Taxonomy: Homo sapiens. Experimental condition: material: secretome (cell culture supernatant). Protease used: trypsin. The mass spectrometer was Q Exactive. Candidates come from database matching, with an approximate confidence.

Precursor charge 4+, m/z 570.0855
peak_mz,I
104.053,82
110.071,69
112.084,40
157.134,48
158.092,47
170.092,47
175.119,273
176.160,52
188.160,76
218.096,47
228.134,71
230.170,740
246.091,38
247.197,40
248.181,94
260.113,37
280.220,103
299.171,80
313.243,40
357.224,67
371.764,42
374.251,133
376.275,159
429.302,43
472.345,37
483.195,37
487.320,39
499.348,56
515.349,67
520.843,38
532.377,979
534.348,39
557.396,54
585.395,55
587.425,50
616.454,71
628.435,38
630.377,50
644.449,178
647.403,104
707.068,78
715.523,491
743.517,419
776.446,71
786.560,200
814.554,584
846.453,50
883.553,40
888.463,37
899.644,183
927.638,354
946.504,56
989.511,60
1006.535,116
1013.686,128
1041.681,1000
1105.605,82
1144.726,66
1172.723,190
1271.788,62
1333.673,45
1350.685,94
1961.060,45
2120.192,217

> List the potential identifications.
(tmt)-K(tmt)GVAINMVTEEDK(tmt)R (confidence 99%)

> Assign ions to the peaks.
imm(M) 104.053
y1-NH3 158.092
y1 175.119
int NM-CO 218.096
int IN 228.134
cleaved tag 230.170
int NM 246.091
int AIN 299.171
y2-NH3 515.349
y2 532.377
b1 587.425
a2 616.454
y3-NH3 630.377
b2 644.449
y3 647.403
a3 715.523
b3 743.517
y4 776.446
a4 786.560
b4 814.554
y5-NH3 888.463
a5 899.644
b5 927.638
y6-NH3 989.511
y6 1006.535
a6 1013.686
b6 1041.681
y7 1105.605
a7 1144.726
b7 1172.723
b8 1271.788
y9 1350.685